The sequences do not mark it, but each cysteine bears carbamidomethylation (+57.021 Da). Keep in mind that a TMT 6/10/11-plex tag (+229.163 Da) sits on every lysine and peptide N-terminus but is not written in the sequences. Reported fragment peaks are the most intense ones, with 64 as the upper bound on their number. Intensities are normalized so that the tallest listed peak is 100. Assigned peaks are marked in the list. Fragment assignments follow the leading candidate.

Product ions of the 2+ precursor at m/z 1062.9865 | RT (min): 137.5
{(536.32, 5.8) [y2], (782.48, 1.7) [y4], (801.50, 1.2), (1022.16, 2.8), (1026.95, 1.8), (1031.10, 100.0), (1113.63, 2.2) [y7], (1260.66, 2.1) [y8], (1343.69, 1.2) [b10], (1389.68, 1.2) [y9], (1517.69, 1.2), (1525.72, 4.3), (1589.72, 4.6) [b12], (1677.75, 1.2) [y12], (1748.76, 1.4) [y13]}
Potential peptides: {"M[+15.9949]ACGAEFSMIMDCK": 0.90}
Calculated monoisotopic mass: 2123.9588 Da; Error: -0.2 ppm; Backbone bonds with an ion: 7 of 13; Source protein: Protein RCC2 (RCC2, Q9P258); Species: Homo sapiens

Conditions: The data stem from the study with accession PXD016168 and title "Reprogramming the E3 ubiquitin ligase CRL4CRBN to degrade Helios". The sample was taken from Homo sapiens. Sample conditions: run type: fraction series; strain: Jurkat; material: cells; health: T-cell acute lymphoblastic leukemia cell line; time: 4 hours; tmt channels: vehicle (DMSO) x3, ALV1 1 µM, ALV2 1 µM; fraction: 15. Proteins were proteolysed with trypsin. Data were collected with CID fragmentation on Orbitrap Fusion Lumos. Fragment m/z values are accurate only to about 0.5.